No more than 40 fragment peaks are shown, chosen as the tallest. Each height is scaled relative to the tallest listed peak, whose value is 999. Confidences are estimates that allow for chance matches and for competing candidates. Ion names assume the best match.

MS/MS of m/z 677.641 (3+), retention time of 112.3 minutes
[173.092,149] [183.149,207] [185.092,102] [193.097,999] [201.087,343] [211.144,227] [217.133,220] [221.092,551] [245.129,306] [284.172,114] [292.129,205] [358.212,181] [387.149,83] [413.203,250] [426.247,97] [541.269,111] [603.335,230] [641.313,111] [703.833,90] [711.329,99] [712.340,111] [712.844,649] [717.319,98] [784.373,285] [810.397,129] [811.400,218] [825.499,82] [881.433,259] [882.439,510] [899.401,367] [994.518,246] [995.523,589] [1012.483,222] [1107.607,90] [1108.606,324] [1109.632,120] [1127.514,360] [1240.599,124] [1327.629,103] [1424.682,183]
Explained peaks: y2 (284.172), y4 (426.247), y5 (541.269), y7 (784.373), y8 (899.401), y9 (1012.483), y10 (1127.514), y11 (1240.599), y12 (1327.629), y13 (1424.682), y13(2+) (712.844), b2 (221.092), b3 (292.129), y13-18(2+) (703.833), a2 (193.097), AE-28 internal (173.092), PS internal (185.092), AE internal (201.087), AEAD internal (387.149), DPSL internal (413.203), PSLDID internal (641.313)
Rank 1: GYAEADPSLDIDGWDAAHK (secure, 99%)
Monoisotopic mass: 2029.9017 Da; Explained intensity: 56%; Backbone bonds with an ion: 12 of 18; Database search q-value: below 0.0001; Taxon: Aquifex aeolicus; Precursor neutral mass: 2029.901 Da; Order taken from the database: G1-Y2, E4-D6, G13-W14, H18-K19
Likely interfering peptide: FPIIAVNDAYTK (2+), giving b2 (245.129), b3 (358.212), y6 (711.329), y7 (810.397), y8 (881.433), y9 (994.518), y10 (1107.607)

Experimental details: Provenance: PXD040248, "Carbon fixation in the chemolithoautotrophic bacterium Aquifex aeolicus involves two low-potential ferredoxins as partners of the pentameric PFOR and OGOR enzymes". Source species: Aquifex aeolicus. Recorded for this sample: strain: VF5; material: cells; medium: SME mineral medium with thiosulfate under H2/CO2; time: late exponential phase; extract: total protein extract (5% SDS), S-Trap digestion. Digest: trypsin. The mass spectrometer used was Q Exactive, with HCD as the fragmentation method.